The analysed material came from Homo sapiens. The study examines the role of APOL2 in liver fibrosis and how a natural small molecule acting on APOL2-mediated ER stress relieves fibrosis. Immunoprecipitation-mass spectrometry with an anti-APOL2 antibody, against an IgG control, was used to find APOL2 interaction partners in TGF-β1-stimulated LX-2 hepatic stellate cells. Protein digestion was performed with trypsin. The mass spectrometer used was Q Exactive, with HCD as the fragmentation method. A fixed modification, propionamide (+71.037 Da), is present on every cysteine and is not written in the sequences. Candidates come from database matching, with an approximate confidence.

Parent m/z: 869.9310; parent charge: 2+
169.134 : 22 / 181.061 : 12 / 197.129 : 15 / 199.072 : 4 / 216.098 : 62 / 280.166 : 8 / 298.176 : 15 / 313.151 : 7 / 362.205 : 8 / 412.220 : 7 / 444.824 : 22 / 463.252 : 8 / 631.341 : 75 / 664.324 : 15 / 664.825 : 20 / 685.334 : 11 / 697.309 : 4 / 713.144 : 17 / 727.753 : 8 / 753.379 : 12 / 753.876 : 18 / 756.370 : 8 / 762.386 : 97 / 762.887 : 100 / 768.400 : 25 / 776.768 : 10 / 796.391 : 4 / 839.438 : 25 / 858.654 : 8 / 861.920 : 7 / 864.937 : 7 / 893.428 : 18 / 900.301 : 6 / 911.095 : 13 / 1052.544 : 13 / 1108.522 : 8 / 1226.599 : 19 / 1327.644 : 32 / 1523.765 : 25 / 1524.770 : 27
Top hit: SQPVTCNVAHPATNTK
Probability correct: 99%
Modifications: only the fixed ones
Intensity explained: 82%
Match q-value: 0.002
Observed mass: 1737.847 Da
Cleavage: one end was not made by the enzyme
Order not fixed by the main ion series: S1-Q2, N7-V8, P11-A12, N14-K16
Fragment matches:
mz,ion
169.134,int PV-28
197.129,int PV
199.072,b2-17
216.098,b2
280.166,int PVT-18
298.176,int PVT
313.151,b3
362.205,y3
412.220,b4
463.252,y4
631.341,y6
664.324,y12^2
664.825,y12^2 13C
685.334,int PVTCNV
753.379,y14-18^2
753.876,y14-17^2
762.386,y14^2
762.887,y14^2 13C
768.400,y7
839.438,y8
1052.544,y10
1108.522,b10
1226.599,y11
1327.644,y12
1523.765,y14
1524.770,y14 13C